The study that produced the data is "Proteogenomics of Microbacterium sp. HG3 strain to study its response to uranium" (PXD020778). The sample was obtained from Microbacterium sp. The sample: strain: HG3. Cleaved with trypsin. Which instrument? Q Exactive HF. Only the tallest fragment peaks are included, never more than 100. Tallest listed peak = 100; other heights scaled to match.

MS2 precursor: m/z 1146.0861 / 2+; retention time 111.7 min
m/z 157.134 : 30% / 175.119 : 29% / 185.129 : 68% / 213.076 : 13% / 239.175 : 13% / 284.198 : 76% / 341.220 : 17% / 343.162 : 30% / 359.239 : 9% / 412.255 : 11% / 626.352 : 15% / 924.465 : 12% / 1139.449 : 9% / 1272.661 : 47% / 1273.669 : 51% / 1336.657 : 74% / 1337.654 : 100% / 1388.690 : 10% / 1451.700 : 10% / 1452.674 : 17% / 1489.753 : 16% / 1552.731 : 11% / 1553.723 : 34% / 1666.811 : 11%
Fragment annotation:
mz,ion
157.134,a2+
175.119,y1+
185.129,b2+
284.198,b3+
343.162,internal VGAD
359.239,y3+
626.352,b7+
924.465,y8+
1272.661,y12-CH4SO+
1273.669,y12-CH4SO+ 13C
1336.657,y12+
1337.654,y12+ 13C
1552.731,y14+
First choice: ALVVGADLTDPESVAAM(+15.99)FEAIR (high, 90%)
PTMs: oxidation on M17; Formula: C100H163N25O34S